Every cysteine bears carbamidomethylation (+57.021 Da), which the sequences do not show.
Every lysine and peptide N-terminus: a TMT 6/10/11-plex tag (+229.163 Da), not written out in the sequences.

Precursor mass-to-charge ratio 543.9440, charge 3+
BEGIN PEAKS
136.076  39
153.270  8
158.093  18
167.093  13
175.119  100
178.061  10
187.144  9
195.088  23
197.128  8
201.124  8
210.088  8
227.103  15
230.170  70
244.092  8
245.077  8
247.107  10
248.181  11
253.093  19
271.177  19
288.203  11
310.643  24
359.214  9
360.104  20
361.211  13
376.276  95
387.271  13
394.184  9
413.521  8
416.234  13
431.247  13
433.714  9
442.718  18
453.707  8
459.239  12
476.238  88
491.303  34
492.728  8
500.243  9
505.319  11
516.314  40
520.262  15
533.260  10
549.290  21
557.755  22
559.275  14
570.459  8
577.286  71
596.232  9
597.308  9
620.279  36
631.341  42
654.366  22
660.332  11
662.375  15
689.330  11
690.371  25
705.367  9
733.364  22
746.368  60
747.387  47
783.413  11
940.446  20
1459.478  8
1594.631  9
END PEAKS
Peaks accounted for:
- y1 +R, 175.119
- y2 +I, 288.203
- y3 +V, 387.271
- y4 +E, 516.314
- y5 +D, 631.341
- y6 +D, 746.368
- y8 +GH, 940.446
- b1 +M, 361.211
- b2 +D, 476.238
- b3 +T, 577.286
- b4 +I, 690.371
- b5 +G, 747.387
- b7++ +HD, 500.243
- b8++ +D, 557.755
- y1-NH3, 158.093
- y2-NH3, 271.177
- b3-H2O, 559.275
- a3, 549.290
- a4, 662.375
- int(GH-CO), 167.093
- int(GH), 195.088
- int(DE), 245.077
- int(HD), 253.093
- int(DDE), 360.104
- tag ion, 230.170
Likeliest peptide: MDTIGHDDEVIR, probability 99%
PTMs: only the fixed ones | Chemical formula: C65[13C]4H113N18[15N]O24S | Precursor error: +4.3 ppm | Protein: Ubiquitin carboxyl-terminal hydrolase 9X (Usp9x, P70398) | Protein positions: 1956-1967 | Protein's organism: Mus musculus | Neutral mass: 1628.810 Da | Order not shown by the fragments: none

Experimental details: This one is from Mus musculus. The sample: material: spinal cord, Triton X-100 insoluble fraction; extract: 0.5% Triton X-100 insoluble fraction. The proteins were cleaved with trypsin. Data were collected on Orbitrap Fusion Lumos.